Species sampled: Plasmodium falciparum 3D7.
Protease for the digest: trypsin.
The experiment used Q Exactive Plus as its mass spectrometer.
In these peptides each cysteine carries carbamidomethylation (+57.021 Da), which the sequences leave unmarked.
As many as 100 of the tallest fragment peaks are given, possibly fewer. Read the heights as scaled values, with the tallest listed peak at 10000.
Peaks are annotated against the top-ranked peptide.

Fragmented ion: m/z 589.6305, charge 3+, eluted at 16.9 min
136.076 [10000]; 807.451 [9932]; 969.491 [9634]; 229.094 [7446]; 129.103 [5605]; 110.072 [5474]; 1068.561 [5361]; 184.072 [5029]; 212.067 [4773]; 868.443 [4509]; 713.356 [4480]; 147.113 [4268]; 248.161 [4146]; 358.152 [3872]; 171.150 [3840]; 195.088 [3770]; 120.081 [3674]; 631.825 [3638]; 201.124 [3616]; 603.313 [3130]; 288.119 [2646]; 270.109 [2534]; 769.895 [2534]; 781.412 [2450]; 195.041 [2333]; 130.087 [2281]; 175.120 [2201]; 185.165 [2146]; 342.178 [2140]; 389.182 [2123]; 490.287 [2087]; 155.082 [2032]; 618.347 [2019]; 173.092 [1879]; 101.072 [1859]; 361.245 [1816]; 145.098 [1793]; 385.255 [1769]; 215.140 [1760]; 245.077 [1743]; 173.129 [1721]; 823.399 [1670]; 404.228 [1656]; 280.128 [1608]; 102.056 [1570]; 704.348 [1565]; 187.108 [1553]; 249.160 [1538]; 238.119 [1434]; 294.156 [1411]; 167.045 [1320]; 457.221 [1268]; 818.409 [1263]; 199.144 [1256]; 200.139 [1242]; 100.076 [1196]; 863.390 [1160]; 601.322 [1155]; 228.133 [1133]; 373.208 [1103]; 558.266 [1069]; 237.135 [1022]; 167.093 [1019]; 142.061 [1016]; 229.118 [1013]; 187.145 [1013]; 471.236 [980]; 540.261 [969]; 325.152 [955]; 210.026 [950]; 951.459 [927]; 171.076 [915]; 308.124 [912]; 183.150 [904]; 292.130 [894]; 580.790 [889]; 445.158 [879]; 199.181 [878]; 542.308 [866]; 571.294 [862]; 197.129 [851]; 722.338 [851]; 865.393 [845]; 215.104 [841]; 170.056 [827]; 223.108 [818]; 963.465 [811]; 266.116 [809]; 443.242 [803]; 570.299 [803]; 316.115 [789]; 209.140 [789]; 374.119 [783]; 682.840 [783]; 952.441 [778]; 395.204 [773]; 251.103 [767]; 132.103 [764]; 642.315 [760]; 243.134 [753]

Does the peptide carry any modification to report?
The answer is no.

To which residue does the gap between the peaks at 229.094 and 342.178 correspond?
The peaks are 113.084 apart, matching leucine or isoleucine (L/I) with residue mass 113.084.

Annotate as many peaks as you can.
147.113 y1 +K
248.161 y2 +T
361.245 y3 +L
490.287 y4 +E
618.347 y5 +Q
781.412 y6 +Y
868.443 y7 +S
969.491 y8 +T
1068.561 y9 +V
603.313 y10^2 +H
631.825 y11^2 +G
713.356 y12^2 +Y
769.895 y13^2 +L
229.094 b2 +NN
342.178 b3 +L
129.103 y1-H2O
130.087 y1-NH3
237.135 y4-NH3^2
601.322 y5-NH3
704.348 y12-H2O^2
818.409 y14-NH3^2
212.067 b2-NH3
325.152 b3-NH3
167.093 int(GH-CO)
173.129 int(VT-CO)
187.145 int(LT-CO)
195.088 int(GH)
197.129 int(LT-H2O)
200.139 int(NL-CO)
201.124 int(VT)
215.140 int(LT)
223.108 int(SY-CO)
228.133 int(NL)
243.134 int(EL)
251.103 int(SY)
292.130 int(YQ)
294.156 int(GHV)
358.152 int(YGH)
395.204 int(GHVT)
457.221 int(YGHV)
471.236 int(LYGH)
101.072 immonium Q
102.056 immonium E
110.072 immonium H
136.076 immonium Y

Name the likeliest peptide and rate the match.
NNLYGHVTSYQELTK, secure, 99%

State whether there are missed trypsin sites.
Missed cleavages: none.

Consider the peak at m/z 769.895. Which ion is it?
Peak at m/z 769.895, assigned y13^2: the last 13 residues (LYGHVTSYQELTK), charge 2+.